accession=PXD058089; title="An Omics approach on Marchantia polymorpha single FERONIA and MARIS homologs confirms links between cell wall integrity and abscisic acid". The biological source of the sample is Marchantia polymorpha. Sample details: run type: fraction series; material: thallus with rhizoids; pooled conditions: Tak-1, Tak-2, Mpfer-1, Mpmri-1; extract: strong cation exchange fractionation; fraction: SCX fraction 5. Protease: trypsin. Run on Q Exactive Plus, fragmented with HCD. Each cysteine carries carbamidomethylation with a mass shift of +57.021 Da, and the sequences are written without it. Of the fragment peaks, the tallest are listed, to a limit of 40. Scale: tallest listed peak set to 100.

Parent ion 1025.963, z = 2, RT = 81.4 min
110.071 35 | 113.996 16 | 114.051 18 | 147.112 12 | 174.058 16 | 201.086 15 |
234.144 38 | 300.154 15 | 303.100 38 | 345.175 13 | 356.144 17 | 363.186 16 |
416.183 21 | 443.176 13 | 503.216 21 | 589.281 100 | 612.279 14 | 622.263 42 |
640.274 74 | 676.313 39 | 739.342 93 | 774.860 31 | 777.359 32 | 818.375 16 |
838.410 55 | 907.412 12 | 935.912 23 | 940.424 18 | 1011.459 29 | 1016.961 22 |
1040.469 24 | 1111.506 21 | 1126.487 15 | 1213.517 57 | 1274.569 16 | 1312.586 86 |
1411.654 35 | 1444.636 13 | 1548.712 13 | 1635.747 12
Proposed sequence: [Acetyl]-MELSHVVSDAYTSPEESK [0.99]
PTMs: acetylation on the N-terminus
Molecular formula: C87H135N21O34S
Calculated monoisotopic mass: 2049.9201 Da
Bonds covered: 16 of 17
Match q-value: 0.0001
Precursor neutral mass: 2049.911 Da
Stretches of unproven order: P14-E15
Peak annotations: 147.11 y1, 234.14 y2, 363.19 y3, 589.28 y5, 676.31 y6, 777.36 y7, 940.42 y8, 1011.46 y9, 1126.49 y10, 1213.52 y11, 1312.59 y12, 1411.65 y13, 1548.71 y14, 774.86 y14++, 1635.75 y15, 818.38 y15++, 174.06 b1, 303.10 b2, 416.18 b3, 503.22 b4, 640.27 b5, 739.34 b6, 838.41 b7, 1040.47 b9, 1111.51 b10, 1274.57 b11, 345.18 y3-H2O, 622.26 b5-H2O, 1444.64 b13-H2O, 612.28 a5, 1016.96 precursor-H2O++, 356.14 internal PEE, 443.18 internal SPEE, 110.07 immonium H